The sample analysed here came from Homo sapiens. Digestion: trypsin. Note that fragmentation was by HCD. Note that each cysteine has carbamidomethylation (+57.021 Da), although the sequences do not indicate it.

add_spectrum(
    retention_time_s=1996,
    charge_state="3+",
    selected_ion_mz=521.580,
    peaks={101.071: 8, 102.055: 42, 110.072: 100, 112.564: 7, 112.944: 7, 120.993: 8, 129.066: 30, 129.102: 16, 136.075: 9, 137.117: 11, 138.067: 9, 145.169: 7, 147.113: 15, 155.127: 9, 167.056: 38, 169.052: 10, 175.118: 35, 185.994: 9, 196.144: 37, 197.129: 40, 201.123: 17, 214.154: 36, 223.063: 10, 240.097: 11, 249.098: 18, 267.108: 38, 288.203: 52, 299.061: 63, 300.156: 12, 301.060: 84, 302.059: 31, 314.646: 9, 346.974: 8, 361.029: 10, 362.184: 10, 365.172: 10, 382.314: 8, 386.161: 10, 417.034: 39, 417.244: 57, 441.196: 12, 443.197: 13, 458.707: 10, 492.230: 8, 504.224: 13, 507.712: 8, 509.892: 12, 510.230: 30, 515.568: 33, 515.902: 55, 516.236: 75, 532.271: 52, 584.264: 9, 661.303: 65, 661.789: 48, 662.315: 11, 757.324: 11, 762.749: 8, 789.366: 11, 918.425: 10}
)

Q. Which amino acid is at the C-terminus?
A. R, arginine.

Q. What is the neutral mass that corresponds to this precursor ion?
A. 1561.718 Da [(m/z − 1.00728) × 3].

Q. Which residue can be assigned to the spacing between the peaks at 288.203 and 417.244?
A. That is a gap of 129.041, so it matches glutamate (E) (residue mass 129.043).

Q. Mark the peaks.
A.
101.071	a1
102.055	immonium E
110.072	immonium H
175.118	y1
214.154	a2
249.098	int(HE-H2O)
267.108	int(HE)
288.203	y2
314.646	b5-NH3 2+
362.184	b3-NH3
417.244	y3
441.196	y10 3+
443.197	b7-NH3 2+
507.712	b8-NH3 2+
515.568	parent-H2O 3+
515.902	parent-NH3 3+
516.236	b8 2+
532.271	y4
661.303	y5
757.324	b6-NH3
789.366	y6
918.425	y7

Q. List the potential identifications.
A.
#1 QIHEHEQEN(+0.98)ELR - firm, 99%